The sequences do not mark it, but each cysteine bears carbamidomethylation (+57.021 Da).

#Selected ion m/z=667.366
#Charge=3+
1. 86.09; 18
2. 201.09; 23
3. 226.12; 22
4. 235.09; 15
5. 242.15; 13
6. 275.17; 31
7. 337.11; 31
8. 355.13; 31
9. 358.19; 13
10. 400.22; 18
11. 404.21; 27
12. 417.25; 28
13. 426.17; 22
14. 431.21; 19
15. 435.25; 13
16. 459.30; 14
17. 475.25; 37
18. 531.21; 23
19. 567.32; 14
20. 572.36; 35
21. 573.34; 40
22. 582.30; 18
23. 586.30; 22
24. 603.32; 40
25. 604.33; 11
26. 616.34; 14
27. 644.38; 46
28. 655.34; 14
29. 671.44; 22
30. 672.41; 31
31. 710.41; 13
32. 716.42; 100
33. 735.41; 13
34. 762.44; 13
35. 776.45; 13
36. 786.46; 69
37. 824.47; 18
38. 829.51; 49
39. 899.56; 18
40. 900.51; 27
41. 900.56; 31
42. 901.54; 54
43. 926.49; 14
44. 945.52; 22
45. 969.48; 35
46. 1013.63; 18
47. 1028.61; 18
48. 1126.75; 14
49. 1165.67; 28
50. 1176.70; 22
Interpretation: (pyro)-QSSSASLETLLALLQAEGAK
Match probability: 99%
PTMs: cyclisation to pyroglutamate on the N-terminus
Formula: C86H146N22O32
Matched intensity: 51%
Bonds covered: 12 of 19
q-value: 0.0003
Source protein: Vacuolar protein sorting-associated protein 37B (VPS37B, Q9H9H4)
Position in protein: 97-116
Marked peaks: 86.09 immonium L/I, 201.09 y2-17, 275.17 y3, 355.13 b4-18, 404.21 y4, 426.17 b5-18, 475.25 y5, 531.21 b6, 586.30 b12^2+ or y6-17, 603.32 y6, 604.33 y6 iso1, 616.34 a7, 644.38 b7, 716.42 y7, 735.41 y14^2+, 829.51 y8, 900.56 y9, 901.54 y18^2+, 969.48 b10-18, 1013.63 y10, 1126.75 y11

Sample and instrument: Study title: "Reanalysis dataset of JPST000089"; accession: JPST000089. The sample is from Homo sapiens. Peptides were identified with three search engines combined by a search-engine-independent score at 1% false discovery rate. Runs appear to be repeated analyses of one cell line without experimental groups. Sample details: strain: TIG-120; material: dermal fibroblast cells. Digestion enzyme: trypsin. Acquired on TripleTOF 5600. Fragment tolerance: 0.5 m/z.